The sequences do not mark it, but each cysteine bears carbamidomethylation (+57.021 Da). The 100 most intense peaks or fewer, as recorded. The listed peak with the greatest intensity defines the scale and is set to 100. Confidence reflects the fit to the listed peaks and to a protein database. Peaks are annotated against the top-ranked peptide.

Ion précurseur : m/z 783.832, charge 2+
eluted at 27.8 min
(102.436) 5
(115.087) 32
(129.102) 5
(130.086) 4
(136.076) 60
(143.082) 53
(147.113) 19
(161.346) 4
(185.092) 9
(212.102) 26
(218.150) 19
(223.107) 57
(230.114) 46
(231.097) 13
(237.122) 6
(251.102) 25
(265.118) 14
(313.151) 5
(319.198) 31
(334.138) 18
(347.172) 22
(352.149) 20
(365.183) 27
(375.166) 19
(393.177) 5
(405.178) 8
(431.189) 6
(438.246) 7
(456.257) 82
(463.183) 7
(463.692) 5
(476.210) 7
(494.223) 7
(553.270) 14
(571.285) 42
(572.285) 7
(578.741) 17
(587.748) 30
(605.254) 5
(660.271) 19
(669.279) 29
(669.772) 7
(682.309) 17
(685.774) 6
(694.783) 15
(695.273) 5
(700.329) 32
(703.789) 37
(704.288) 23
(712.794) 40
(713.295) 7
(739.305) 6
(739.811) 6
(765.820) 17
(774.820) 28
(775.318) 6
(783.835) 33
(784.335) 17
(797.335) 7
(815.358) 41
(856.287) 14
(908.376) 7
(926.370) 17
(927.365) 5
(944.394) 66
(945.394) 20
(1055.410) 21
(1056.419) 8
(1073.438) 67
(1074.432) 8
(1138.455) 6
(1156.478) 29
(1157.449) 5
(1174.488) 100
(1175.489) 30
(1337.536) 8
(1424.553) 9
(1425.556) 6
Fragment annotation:
- 1174.488: y10
- 456.257: y4
- 1073.438: y9
- 944.394: y8
- 136.076: immonium Y
- 223.107: internal-SY-CO
- 143.082: b2
- 230.114: b3
- 571.285: y5
- 815.358: y7
- 712.794: y12++
- 703.789: y12-H2O++
- 783.835: prec++
- 115.087: a2
- 700.329: y6
- 319.198: y3
- 1175.489: y10 M+1
- 587.748: y10++
- 669.279: y11++
- 1156.478: y10-H2O
- 774.820: prec-H2O++
- 365.183: a4
- 212.102: b3-H2O
- 251.102: internal-SY
- 704.288: y12-H2O++ M+1
- 945.394: y8 M+1
- 352.149: internal-SYT
- 218.150: y2
- 147.113: y1
- 660.271: y11-H2O++
- 375.166: b4-H2O
- 334.138: internal-SYT-H2O
- 578.741: y10-H2O++
- 682.309: y6-H2O
- 784.335: prec++ M+1
- 265.118: internal-YT
- 553.270: y5-H2O
- 231.097: internal-TE
- 438.246: y4-H2O
- 713.295: y12++ M+1
- 494.223: b5
- 476.210: b5-H2O
- 572.285: y5 M+1
- 797.335: y7-H2O
- 237.122: internal-YT-CO
- 775.318: prec-H2O++ M+1
- 739.305: y13-H2O++
- 739.811: y13-H2O++ M+1
- 605.254: b6-H2O
- 463.692: y8-H2O++
- 1157.449: y10-NH3
- 393.177: b4
- 129.102: y1-H2O
- 130.086: y1-NH3
Assignment: AASYTEEDEN(+0.98)HTAK (0.99)
Molecular formula: C64H95N17O29; Monoisotopic mass: 1565.6482 Da; Share of listed intensity explained: 86%; Bond coverage: 12 of 13; Protein: Desmoglein-2 (DSG2, Q14126); Location: 780-793; Organism: Homo sapiens; Precursor neutral mass: 1565.649 Da

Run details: Sample origin: Homo sapiens. The sample: material: colorectal tissue, microdissected cells (FFPE); clinical group: adenoma. The protein sample was treated with trypsin for digestion. Fragmentation was carried out by HCD.